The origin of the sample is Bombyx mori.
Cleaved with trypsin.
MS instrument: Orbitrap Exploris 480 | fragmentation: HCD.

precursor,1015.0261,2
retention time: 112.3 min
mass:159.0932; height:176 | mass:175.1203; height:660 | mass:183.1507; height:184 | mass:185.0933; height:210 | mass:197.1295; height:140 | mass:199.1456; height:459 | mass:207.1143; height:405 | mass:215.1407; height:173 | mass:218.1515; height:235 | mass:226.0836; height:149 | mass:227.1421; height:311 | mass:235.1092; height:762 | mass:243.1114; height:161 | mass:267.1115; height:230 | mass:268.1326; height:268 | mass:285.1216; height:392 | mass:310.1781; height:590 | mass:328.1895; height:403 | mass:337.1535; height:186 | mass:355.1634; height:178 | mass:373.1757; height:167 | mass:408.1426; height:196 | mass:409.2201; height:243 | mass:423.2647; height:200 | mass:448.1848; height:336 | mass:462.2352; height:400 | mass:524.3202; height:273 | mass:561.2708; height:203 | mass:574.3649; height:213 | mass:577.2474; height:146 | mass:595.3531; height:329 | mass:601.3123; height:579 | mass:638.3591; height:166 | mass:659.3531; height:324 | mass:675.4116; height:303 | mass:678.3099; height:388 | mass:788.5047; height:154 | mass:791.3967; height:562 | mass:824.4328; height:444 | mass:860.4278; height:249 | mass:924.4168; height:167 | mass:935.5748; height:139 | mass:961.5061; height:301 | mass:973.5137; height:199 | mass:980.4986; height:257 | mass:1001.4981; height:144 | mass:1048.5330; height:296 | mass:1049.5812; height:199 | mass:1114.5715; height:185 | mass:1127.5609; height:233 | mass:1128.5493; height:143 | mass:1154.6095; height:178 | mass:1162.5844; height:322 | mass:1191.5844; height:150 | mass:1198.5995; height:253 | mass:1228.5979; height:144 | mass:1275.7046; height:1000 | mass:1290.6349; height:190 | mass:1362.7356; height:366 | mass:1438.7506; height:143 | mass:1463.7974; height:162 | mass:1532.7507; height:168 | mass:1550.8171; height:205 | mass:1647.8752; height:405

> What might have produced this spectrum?
YAFPSTSPENFITGLSVAK - 0.99

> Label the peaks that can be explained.
207.1143 (a2) | 218.1515 (y2) | 235.1092 (b2) | 373.1757 (PSTS internal) | 574.3649 (y6) | 638.3591 (y12 2+) | 675.4116 (y7) | 788.5047 (y8) | 824.4328 (y16 2+) | 935.5748 (y9) | 1275.7046 (y12) | 1362.7356 (y13) | 1463.7974 (y14) | 1550.8171 (y15) | 1647.8752 (y16)

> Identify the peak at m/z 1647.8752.
m/z 1647.8752 corresponds to y16, i.e. the last 16 residues (PSTSPENFITGLSVAK), charge 1+.

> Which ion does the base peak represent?
The peak at m/z 1275.7046 is assigned to y12, which represents the last 12 residues (PENFITGLSVAK), charge 1+.